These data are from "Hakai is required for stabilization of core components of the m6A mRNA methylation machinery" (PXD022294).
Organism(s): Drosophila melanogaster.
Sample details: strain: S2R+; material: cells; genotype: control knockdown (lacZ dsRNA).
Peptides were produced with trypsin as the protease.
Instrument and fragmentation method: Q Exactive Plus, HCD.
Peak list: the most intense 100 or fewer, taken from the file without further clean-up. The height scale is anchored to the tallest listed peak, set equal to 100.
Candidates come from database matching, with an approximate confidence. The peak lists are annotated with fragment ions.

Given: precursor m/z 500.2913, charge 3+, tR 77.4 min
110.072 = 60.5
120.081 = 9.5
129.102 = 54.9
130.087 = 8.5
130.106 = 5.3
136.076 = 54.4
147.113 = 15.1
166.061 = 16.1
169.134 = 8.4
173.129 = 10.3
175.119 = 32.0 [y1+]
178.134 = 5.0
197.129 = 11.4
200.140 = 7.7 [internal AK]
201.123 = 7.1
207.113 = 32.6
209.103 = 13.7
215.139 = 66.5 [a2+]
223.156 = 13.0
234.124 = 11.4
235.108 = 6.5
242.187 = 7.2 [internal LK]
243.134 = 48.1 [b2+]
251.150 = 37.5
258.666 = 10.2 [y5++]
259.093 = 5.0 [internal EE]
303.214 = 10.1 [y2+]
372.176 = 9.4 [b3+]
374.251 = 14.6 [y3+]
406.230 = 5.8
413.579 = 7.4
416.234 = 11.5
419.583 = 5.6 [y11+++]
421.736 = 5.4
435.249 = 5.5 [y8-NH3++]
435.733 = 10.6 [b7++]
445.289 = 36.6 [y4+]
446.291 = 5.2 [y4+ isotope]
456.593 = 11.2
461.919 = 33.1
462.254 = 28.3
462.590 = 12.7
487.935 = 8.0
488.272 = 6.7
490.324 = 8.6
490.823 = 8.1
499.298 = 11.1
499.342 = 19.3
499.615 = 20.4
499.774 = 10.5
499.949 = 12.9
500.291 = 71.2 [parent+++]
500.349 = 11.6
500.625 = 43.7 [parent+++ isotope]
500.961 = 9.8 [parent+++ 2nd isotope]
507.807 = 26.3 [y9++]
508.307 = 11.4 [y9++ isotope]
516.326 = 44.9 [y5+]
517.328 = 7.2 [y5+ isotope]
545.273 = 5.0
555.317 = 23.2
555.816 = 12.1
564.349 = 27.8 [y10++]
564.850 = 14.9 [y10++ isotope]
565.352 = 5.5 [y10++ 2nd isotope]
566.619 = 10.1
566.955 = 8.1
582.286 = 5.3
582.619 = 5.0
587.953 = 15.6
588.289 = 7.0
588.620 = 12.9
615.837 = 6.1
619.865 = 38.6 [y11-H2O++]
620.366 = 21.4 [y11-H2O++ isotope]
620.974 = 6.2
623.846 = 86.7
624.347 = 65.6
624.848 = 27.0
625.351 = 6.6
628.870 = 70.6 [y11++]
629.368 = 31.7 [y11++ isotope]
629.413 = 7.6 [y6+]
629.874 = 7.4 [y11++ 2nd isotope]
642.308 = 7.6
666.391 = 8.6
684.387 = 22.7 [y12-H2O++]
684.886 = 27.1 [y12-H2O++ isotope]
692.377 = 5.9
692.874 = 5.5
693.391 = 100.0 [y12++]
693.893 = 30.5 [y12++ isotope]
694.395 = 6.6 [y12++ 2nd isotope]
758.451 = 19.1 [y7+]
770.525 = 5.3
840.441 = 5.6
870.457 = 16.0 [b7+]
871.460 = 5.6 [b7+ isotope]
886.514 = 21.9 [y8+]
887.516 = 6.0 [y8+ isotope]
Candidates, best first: {"IEELKQELAAAKR": "very strong, 99%"}
PTMs: none
Elemental formula: C65H115N19O21
Mass error: +0.4 ppm
Intensity explained: 50%
Cleavages seen: 12 of 12
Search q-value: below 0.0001
Source protein: non-specific serine/threonine protein kinase (sti, M9PI41)
Location: 939-951
Protein's organism: Drosophila melanogaster
Observed mass: 1497.852 Da
Residues whose order the peaks leave open: none